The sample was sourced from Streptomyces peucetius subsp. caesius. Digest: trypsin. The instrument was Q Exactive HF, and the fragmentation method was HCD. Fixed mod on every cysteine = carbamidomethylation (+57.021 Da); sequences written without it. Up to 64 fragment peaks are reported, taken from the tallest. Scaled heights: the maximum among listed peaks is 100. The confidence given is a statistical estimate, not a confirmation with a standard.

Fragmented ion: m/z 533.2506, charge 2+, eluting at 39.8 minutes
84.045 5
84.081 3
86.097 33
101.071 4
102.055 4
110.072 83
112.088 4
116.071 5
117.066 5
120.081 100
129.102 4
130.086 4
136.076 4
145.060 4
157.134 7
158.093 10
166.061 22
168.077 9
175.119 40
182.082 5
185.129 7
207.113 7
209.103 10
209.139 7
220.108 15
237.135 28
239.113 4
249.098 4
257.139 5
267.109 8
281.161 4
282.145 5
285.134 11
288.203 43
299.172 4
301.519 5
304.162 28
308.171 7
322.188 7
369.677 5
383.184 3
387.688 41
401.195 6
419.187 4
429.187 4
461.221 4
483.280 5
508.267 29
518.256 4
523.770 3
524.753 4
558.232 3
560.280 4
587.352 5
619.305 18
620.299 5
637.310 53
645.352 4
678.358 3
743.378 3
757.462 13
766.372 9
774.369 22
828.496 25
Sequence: GSFHEWFR
Reliability: 99%
Other contenders: nothing close
Mods: none
Calculated monoisotopic mass: 1064.4828 Da
Precursor error: +3.6 ppm
Matched intensity: 56%
Bond coverage: 6 of 7
From protein: dTDP-4-dehydrorhamnose 3,5-epimerase (rfbC, A0ABY6I599)
Organism: Streptomyces peucetius
Residues the ladder does not order: G1-S2
Fragment ions: 175.12 (y1+) | 322.19 (y2+) | 508.27 (y3+) | 637.31 (y4+) | 774.37 (y5+) | 387.69 (y5++) | 461.22 (y6++) | 145.06 (b2+) | 429.19 (b4+) | 558.23 (b5+) | 158.09 (y1-NH3+) | 619.31 (y4-H2O+) | 117.07 (a2+) | 401.20 (a4+) | 239.11 (internal HE-CO) | 249.10 (internal HE-H2O) | 257.14 (internal FH-CO) | 267.11 (internal HE) | 285.13 (internal FH) | 84.05 (immonium E-H2O) | 102.06 (immonium E) | 110.07 (immonium H) | 112.09 (immonium R-NH3) | 120.08 (immonium F)
Likely interfering peptide: VHAGILADLR (2+), giving 237.14 (b2+) | 288.20 (y2+) | 308.17 (b3+) | 587.35 (y5+) | 757.46 (y7+) | 828.50 (y8+)